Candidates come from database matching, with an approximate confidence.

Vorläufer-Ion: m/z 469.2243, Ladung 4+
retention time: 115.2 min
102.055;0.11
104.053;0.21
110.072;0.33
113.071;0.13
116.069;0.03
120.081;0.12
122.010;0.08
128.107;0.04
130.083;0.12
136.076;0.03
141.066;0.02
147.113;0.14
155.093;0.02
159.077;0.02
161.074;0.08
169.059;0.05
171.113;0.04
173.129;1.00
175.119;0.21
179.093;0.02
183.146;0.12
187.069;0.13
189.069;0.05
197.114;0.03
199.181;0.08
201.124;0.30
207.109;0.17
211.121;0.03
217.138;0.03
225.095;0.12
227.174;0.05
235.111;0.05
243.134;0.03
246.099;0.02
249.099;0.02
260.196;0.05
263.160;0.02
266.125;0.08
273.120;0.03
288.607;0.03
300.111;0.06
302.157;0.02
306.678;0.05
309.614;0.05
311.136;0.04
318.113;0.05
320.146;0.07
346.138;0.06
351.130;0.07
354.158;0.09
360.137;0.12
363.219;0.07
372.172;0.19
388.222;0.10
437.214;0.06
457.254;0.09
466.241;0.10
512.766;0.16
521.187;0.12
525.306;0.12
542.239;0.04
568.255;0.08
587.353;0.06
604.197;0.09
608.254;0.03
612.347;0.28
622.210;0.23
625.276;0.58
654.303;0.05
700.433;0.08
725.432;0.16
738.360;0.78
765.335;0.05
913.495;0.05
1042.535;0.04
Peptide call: SFHC(mmts)TPIEGMLSHQLK 0.99
PTMs: methylthio (MMTS) blocking on C4; Formula: C81H128N22O23S3; Error: -0.2 ppm; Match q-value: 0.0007; Source protein: Proliferation-associated protein 2G4 (PA2G4, A0A1D5P7C6); Protein positions: 176-191; Neutral mass: 1872.868 Da; Peptide ends: one end was not made by the enzyme; Residues whose order the peaks leave open: S1-F2, C4-T5, G9-M10, H13-Q14
Fragment annotation: 102.06 = E immonium; 104.05 = M immonium; 110.07 = H immonium; 120.08 = F immonium; 147.11 = y1; 235.11 = b2; 260.20 = y2; 263.16 = y4(2+); 306.68 = y5(2+); 318.11 = int. EGM; 351.13 = b6-H2O(2+); 354.16 = b3-H2O; 360.14 = b6(2+); 363.22 = y6(2+); 372.17 = b3; 457.25 = y8(2+); 466.24 = int. LSHQ; 512.77 = y9-H2O(2+); 604.20 = b5-H2O; 612.35 = y5; 622.21 = b5; 725.43 = y6; 913.50 = y8; 1042.54 = y9

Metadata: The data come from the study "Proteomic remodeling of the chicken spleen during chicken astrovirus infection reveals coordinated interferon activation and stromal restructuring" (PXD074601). Sample origin: Gallus gallus. Sample conditions: strain: specific-pathogen-free White Leghorn; material: spleen; time: 4 days post-infection. Enzyme: trypsin. Mass spectrometer used: Q Exactive.